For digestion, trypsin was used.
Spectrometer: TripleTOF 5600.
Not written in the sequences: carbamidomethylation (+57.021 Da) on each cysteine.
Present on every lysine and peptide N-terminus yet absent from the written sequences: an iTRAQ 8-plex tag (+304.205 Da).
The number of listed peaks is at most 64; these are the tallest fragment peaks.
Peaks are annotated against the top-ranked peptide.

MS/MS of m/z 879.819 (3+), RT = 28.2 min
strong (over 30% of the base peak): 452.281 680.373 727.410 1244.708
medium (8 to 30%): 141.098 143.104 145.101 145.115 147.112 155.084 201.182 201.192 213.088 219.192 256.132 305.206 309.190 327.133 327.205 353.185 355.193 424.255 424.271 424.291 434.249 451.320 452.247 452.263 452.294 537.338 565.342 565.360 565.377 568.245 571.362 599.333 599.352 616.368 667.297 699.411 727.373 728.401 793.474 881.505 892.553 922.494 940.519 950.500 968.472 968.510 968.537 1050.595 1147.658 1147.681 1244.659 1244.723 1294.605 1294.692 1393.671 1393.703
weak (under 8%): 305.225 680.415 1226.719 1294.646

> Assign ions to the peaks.
256.132	internal PGT
327.133	internal PDN
353.185	internal PPGT
424.291	a1
451.320	y1
452.281	b1
565.360	y2
571.362	a2
599.352	b2
699.411	a3
727.410	b3
793.474	y4
892.553	y5
940.519	a6
950.500	b6-H2O
968.510	b6
1050.595	y7
1147.658	y8
1226.719	y9-H2O
1244.723	y9
1294.646	b9
1393.703	b10

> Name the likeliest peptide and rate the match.
FFQPGSPDNVPPGTVIDNK (99%)

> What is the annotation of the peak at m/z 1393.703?
Ion: b10. m/z: 1393.703. Corresponds to the first 10 residues (FFQPGSPDNV), charge 1+.

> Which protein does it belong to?
Protein argonaute (Ahy_A07g031552, A0A445C479), residues 775 to 793.